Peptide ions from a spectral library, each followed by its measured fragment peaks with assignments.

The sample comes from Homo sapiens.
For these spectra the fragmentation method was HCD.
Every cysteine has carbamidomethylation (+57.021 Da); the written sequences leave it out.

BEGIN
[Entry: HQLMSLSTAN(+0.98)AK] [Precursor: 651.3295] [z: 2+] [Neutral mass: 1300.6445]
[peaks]
1165.589 10
1148.588 9
1147.561 10 "y11-NH3"
1084.506 11 "b10"
1036.536 68 "y10"
923.448 31 "y9"
797.396 7 "b7"
792.544 6
792.419 33
710.371 7 "b6"
705.379 8 "y7"
634.305 6
633.812 8
592.289 31 "y6"
510.248 11 "b4"
505.261 24 "y5"
471.269 9
462.381 5
438.423 5
404.214 7 "y4"
379.208 11 "b3"
367.191 5
361.200 41 "b3-H2O"
359.027 21
344.172 26
343.189 5
341.020 6
333.174 20 "y3"
314.155 7
288.119 6 "internal TAN(+0.98)"
286.251 5
276.135 5
266.125 55 "b2"
249.098 67 "b2-NH3"
248.114 26 "b2-H2O"
221.103 12
218.150 61 "y2"
201.124 7 "y2-NH3"
200.140 10 "y2-H2O"
176.082 5
173.091 4 "internal TA"
155.093 41
147.113 31 "y1"
141.217 3
130.086 11 "y1-NH3"
129.110 3
129.102 45 "y1-H2O"
120.081 6
110.078 5
110.072 100 "H immonium"
END
Confidence in the match: very strong

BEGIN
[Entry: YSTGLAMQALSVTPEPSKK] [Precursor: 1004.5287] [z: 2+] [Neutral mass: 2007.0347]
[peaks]
1486.799 43 "y14"
1469.784 6
1415.759 52 "y13"
1284.719 39 "y12"
1267.696 23 "y12-NH3"
1266.718 7 "y12-H2O"
1156.660 65 "y11"
1085.623 49 "y10"
1036.517 7 "b10"
996.019 13 "parent-NH3++"
995.519 8 "parent-H2O++"
993.479 11
972.539 74 "y9"
923.439 11 "b9"
922.993 6 "y18++"
885.507 24 "y8"
879.476 13 "y17++"
852.394 7 "b8"
828.953 9 "y16++"
786.437 73 "y7"
768.434 7 "y7-H2O"
743.904 7 "y14++"
742.376 6
724.340 11 "b7"
706.320 7 "b7-H2O"
685.390 100 "y6"
667.374 6 "y6-H2O"
640.335 8
593.299 16 "b6"
575.287 12 "b6-H2O"
565.302 8 "a6"
557.272 9
548.271 8
539.285 12 "internal PEPSK"
522.258 10 "b5"
504.247 9 "b5-H2O"
494.263 21 "a5"
486.236 6
477.237 8
459.294 87 "y4"
458.240 7
441.286 8 "y4-H2O"
430.233 9
412.220 20
409.171 9 "b4"
395.194 12
391.161 10 "b4-H2O"
359.195 8 "internal STGL"
343.200 7 "internal TGLA"
341.182 11
334.140 6 "b3-H2O"
331.199 11
331.143 9 "internal AMQ"
313.188 36 "internal QAL"
272.161 10 "internal TGL"
260.107 6 "internal MQ"
242.150 8 "internal GLA"
228.098 8
216.135 7 "internal SK"
215.140 6
187.145 9
147.113 5 "y1"
136.076 27 "Y immonium"
129.103 13 "y1-H2O"
END
Confidence in the match: very strong

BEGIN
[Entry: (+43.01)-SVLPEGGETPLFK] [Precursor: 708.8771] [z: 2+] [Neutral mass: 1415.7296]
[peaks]
1074.546 73 "y10"
1056.534 10 "y10-H2O"
1030.520 41
1012.510 6
987.475 3
977.491 20 "y9"
959.488 5 "y9-H2O"
933.469 9
928.440 5
900.442 3
848.451 34 "y8"
846.436 4
791.427 4 "y7"
781.375 10
763.361 5
753.375 7
733.352 10
686.313 3
668.288 4
605.365 12 "y5"
571.235 16 "internal PEGGET"
553.225 12
547.272 5
543.241 3
537.777 20 "y10++"
515.764 6
504.318 50 "y4"
470.188 8 "internal PEGGE"
442.192 3
432.245 14
424.183 4
407.265 3 "y3"
358.212 6 "internal PLF"
345.213 9
343.198 6 "b3"
341.181 10
341.145 4 "internal PEGG"
334.122 3
298.176 5
294.181 23 "y2"
284.123 5 "internal PEG"
280.166 6
274.103 19
256.093 22
230.113 37 "b2"
227.103 13 "internal PE"
213.087 5
212.103 100 "b2-H2O"
211.145 5 "internal LP"
199.108 15 "internal TP"
187.144 3
187.108 5
185.092 3
184.108 6
183.149 4 "internal LP-CO"
173.056 14
159.113 4
147.113 8 "y1"
145.061 4
136.076 4
131.045 3 "b1"
130.086 3 "y1-NH3"
129.102 7 "y1-H2O"
120.080 5 "F immonium"
END
Confidence in the match: strong

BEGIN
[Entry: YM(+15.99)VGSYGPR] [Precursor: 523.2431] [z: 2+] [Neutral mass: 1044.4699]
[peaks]
933.470 8
931.486 4
885.439 7
884.449 12
883.402 3
882.410 10 "y8"
856.445 3
847.487 3
846.439 3
818.415 7 "y8-CH4SO"
802.375 7
787.429 7
774.452 7
752.297 15
735.377 100 "y7"
720.358 7
719.368 11
718.354 3 "y7-NH3"
676.325 4
658.383 6
638.327 3
636.308 58 "y6"
633.308 7
632.338 4
618.310 4
579.289 10 "y5"
546.248 13
545.303 3
514.248 4
504.285 5
492.253 4 "y4"
491.242 22 "parent-CH4SO++"
482.234 4
472.776 12
441.713 3 "y8++"
432.256 3
414.211 8
329.191 10 "y3"
327.202 3
312.163 4 "y3-NH3"
311.105 27 "b2"
301.059 4
288.201 3
273.087 3
272.169 3 "y2"
255.145 7 "y2-NH3"
249.159 9
247.107 12 "b2-CH4SO"
232.140 4
230.081 65
223.107 4
219.114 12
201.123 8
187.071 3
183.113 4
183.056 13
175.119 28 "y1"
173.128 8
166.086 4
158.092 4 "y1-NH3"
157.134 4
156.077 6
143.118 4
141.102 4
END
Confidence in the match: very strong

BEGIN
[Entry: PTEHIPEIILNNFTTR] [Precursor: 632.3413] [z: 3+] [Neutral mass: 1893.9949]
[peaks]
1144.624 2
1143.644 6 "b10"
1115.566 4
1092.599 2
1091.618 3 "y9"
1030.561 36 "b9"
978.541 17 "y8"
961.512 5 "y8-NH3"
917.476 77 "b8"
899.465 3
889.482 4 "a8"
876.424 6
865.456 73 "y7"
848.430 20 "y7-NH3"
804.391 29 "b7"
763.338 7
752.372 100 "y6"
747.361 3
735.344 17 "y6-NH3"
718.320 2
691.380 2
659.366 3 "y11++"
638.329 36 "y5"
621.304 4 "y5-NH3"
578.296 52 "b5"
566.357 2 "internal PEIIL"
560.292 4
550.301 8 "a5"
524.285 28 "y4"
515.785 10 "b9++"
501.788 4
491.228 2
489.773 3 "y8++"
465.211 13 "b4"
459.242 18 "b8++"
453.274 4 "internal IPEI"
445.244 8
437.218 2 "a4"
433.232 4 "y7++"
418.180 3
416.206 3
402.700 9 "b7++"
380.193 2 "internal EHI"
377.216 23 "y3"
340.189 13 "internal IPE"
310.142 2 "b3-H2O"
283.177 2
276.168 7 "y2"
251.152 4 "internal HI"
243.124 2
239.149 2
229.094 3 "internal NN"
228.135 5 "internal LN"
227.176 5 "internal II"
227.104 11 "internal PE"
199.181 10 "internal II-CO"
199.109 3 "b2"
195.123 3
177.113 6
175.120 7 "y1"
171.113 2 "a2"
143.118 3
133.087 18
120.082 6 "F immonium"
END
Confidence in the match: very strong

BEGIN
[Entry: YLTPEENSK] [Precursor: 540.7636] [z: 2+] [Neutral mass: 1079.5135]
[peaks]
917.456 3 "y8"
804.371 66 "y7"
786.366 7 "y7-H2O"
760.352 7
740.368 32
703.325 100 "y6"
686.307 6
643.317 3
606.275 13 "y5"
600.311 8
531.762 8 "parent-H2O++"
507.970 3
496.995 34
489.212 3
482.948 3
479.969 6
477.227 10 "y4"
471.990 10
470.187 3 "internal PEEN"
465.959 7
459.218 3 "y4-H2O"
455.966 19
454.978 15
453.978 7
450.226 8 "y8-H2O++"
419.031 10
417.038 2
402.689 14 "y7++"
394.941 7
393.685 14 "y7-H2O++"
378.202 14 "b3"
370.688 11
352.167 28 "y6++"
348.188 8 "y3"
340.187 6
334.175 3
315.040 30
312.191 6 "internal LTP"
303.057 9
301.059 18
299.062 7
297.029 7
284.009 75
283.978 3
277.154 52 "b2"
277.126 2
274.013 18
273.134 6
273.029 19
256.002 14
255.019 32
249.160 89 "a2"
241.998 6
232.003 6
227.103 24 "internal PE"
215.139 6 "internal LT"
213.992 9
199.107 8 "internal TP"
196.966 2
147.113 7 "y1"
136.086 3
136.076 63 "Y immonium"
129.102 12 "y1-H2O"
110.072 3
END
Confidence in the match: very strong